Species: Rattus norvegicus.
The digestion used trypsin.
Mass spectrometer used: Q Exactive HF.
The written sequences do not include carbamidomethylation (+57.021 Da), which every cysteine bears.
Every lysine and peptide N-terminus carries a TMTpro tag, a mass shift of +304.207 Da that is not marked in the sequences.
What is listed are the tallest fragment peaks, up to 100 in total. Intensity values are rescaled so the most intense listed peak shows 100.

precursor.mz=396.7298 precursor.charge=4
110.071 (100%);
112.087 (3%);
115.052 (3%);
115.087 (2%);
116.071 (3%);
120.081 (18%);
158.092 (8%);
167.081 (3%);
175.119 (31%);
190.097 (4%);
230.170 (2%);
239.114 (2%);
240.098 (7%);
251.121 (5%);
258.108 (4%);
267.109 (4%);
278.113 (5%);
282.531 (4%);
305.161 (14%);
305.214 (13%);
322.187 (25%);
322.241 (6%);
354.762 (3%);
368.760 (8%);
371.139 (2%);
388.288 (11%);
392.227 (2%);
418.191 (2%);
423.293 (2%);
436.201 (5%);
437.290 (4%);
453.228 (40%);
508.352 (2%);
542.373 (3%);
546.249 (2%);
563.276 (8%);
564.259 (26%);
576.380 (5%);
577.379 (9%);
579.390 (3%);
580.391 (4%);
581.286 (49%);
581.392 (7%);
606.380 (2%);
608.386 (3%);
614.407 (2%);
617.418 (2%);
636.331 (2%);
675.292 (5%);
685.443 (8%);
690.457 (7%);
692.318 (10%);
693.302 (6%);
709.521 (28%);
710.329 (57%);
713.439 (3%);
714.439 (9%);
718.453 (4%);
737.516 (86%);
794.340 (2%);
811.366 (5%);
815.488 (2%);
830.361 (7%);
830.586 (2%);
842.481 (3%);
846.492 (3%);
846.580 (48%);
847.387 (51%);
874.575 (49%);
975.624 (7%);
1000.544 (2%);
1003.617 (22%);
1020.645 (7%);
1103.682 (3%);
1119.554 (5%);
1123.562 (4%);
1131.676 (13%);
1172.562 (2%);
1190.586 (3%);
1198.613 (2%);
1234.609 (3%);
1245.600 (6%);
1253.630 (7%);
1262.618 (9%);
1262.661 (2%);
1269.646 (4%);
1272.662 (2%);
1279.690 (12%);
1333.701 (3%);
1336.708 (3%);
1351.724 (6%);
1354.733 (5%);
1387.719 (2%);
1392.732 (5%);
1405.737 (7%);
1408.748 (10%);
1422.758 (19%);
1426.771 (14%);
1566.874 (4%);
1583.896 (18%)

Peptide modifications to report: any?
No modifications to list.

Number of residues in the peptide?
A total of 7 residues.

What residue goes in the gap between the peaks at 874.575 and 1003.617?
The gap amounts to 129.042; the matching residue is glutamate (E) at residue mass 129.043.

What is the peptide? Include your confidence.
1) KHEQMFR (near certain)

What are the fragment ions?
imm H = 110.07; b_1 = 737.52; y_5 = 710.33; y_6 = 847.39; y_4 = 581.29; b_2 = 874.58; a_2 = 846.58; y_3 = 453.23; y_1 = 175.12; a_1 = 709.52; y_4-NH3 = 564.26; y_2 = 322.19; b_3 = 1003.62; imm F = 120.08; precursor = 1583.90; y_2-NH3 = 305.16; b_4 = 1131.68; whole tag = 305.21; y_5-H2O = 692.32; y_4-H2O = 563.28; y_1-NH3 = 158.09; y_6-NH3 = 830.36; internal EQ-H2O = 240.10; a_3 = 975.62; y_5-NH3 = 693.30; y_3-NH3 = 436.20; internal EQ = 258.11; internal HE = 267.11; a_4 = 1103.68; imm R-NH3 = 112.09; precursor-H2O++++ = 392.23; internal HE-CO = 239.11

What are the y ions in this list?
y1, y2, y3, y4, y5 and y6.

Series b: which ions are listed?
b1, b2, b3 and b4.

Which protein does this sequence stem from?
Glutamate receptor ionotropic, NMDA 1 (Grin1, P35439), residues 37 to 43.